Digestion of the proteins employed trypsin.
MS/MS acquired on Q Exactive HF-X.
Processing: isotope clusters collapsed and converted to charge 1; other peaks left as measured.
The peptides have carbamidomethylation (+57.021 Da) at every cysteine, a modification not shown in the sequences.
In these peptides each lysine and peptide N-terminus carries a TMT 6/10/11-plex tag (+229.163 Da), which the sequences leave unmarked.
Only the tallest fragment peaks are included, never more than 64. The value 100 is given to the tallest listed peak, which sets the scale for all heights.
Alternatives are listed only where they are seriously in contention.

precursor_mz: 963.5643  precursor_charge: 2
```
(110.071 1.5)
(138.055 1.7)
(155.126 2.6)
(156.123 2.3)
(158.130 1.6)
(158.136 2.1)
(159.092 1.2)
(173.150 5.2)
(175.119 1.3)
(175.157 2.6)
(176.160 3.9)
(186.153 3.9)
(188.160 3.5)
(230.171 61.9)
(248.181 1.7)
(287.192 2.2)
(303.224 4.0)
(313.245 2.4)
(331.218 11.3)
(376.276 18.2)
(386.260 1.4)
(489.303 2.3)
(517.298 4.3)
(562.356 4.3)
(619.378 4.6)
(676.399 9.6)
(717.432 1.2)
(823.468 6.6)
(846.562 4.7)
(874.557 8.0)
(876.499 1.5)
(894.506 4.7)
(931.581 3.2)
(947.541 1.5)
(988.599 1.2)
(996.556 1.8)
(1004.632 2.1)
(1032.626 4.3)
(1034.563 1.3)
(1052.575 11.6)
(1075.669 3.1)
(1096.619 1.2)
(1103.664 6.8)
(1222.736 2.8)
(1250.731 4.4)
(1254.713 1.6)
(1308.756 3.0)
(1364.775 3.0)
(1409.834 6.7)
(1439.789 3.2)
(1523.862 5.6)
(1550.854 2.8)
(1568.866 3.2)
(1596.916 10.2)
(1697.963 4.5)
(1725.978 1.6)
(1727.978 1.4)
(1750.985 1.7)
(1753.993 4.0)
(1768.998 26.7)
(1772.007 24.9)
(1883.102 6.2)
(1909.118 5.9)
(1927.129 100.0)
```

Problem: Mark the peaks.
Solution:
ion	m/z
y1 +K	376.276
y2 +W	562.356
y3 +G	619.378
y4 +G	676.399
y5 +F	823.468
y6 +A	894.506
y8 +GT	1052.575
y9 +K	1409.834
b1 +T	331.218
b2 +W	517.298
b3 +K	874.557
b4 +G	931.581
b5 +T	1032.626
b6 +A	1103.664
b7 +F	1250.731
b9 +GG	1364.775
b10 +W	1550.854
y8-H2O	1034.563
a1	303.224
a2	489.303
a3	846.562
a5	1004.632
a6	1075.669
a7	1222.736
imm W	159.092
cleaved tag	230.171

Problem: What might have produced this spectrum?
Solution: TWKGTAFGGWK
Probability correct: 99%